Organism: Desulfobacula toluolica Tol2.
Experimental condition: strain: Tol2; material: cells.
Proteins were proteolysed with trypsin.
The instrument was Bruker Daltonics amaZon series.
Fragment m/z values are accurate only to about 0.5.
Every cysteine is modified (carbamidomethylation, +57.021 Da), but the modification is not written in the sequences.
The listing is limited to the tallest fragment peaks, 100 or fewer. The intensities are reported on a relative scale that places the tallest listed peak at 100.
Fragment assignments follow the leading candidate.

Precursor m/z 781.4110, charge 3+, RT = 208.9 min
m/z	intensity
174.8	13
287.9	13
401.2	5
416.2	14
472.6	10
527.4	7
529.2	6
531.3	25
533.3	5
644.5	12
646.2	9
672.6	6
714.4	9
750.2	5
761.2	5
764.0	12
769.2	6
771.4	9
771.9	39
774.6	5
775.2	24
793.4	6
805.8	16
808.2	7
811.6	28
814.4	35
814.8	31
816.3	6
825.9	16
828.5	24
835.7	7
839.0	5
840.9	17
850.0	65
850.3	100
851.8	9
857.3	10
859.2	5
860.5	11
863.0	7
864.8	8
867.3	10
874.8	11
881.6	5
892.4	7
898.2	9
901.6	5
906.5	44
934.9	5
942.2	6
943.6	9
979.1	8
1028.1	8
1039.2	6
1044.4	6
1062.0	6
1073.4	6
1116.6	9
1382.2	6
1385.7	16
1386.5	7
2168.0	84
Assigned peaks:
ion	m/z
y1	174.8
y2	287.9
y3	416.2
y4	531.3
y5	644.5
y7	828.5
y8	943.6
y8++	472.6
y14++	816.3
b15++	814.4
b16++	850.3
b17++	906.5
b19++	1028.1
b20	2168.0
y13-H2O++	771.9
b16-H2O++	840.9
a9	867.3
b15-H2O++ or b15-NH3++	805.8
y15-H2O++ or y15-NH3++	864.8
Assignment: ALNALNNALFDELDIALDQIR
Posterior probability: 0.90
Mods: none
Mass error: -7.1 ppm
Matched intensity: 53%
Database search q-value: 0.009
Protein: Crt2: 3-hydroxybutyryl-CoA dehydrogenase (Crotonase) (crt2, K0NMS8)
Residues: 24-44
Organism: Desulfobacula toluolica
Order taken from the database: A1-N7, A8-L13